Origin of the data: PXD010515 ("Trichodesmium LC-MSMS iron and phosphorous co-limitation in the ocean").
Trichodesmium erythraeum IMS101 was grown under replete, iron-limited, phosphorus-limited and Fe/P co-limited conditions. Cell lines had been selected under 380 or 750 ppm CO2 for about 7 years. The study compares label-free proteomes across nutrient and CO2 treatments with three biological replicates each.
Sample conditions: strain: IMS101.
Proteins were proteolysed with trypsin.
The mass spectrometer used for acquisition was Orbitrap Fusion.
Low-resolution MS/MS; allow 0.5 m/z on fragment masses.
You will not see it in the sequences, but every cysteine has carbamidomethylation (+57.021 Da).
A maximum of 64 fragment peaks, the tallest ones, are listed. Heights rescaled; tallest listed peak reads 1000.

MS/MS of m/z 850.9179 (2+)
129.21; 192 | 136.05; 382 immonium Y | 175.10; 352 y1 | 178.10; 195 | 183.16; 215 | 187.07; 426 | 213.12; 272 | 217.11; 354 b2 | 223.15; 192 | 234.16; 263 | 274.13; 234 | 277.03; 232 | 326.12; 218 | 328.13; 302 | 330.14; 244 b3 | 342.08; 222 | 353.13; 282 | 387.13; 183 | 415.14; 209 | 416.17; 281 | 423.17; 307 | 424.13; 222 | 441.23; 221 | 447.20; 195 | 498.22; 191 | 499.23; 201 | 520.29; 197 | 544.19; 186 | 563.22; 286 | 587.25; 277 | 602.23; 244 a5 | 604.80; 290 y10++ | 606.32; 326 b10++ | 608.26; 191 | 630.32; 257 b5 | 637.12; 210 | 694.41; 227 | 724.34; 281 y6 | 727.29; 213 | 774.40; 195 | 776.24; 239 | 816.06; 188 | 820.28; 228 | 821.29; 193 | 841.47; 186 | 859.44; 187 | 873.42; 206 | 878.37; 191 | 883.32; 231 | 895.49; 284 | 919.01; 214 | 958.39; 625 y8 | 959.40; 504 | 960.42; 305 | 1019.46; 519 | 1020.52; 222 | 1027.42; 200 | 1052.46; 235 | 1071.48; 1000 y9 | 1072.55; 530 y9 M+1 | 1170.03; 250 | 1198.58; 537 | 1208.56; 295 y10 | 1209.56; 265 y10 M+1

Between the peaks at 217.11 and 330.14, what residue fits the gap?
The difference is 113.03, which corresponds to leucine or isoleucine (L/I), residue mass 113.08.

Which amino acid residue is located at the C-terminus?
Residue: arginine (R).

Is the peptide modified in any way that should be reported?
Nope.

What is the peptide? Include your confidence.
SEIYHLSFFSISDR (prob. 99%)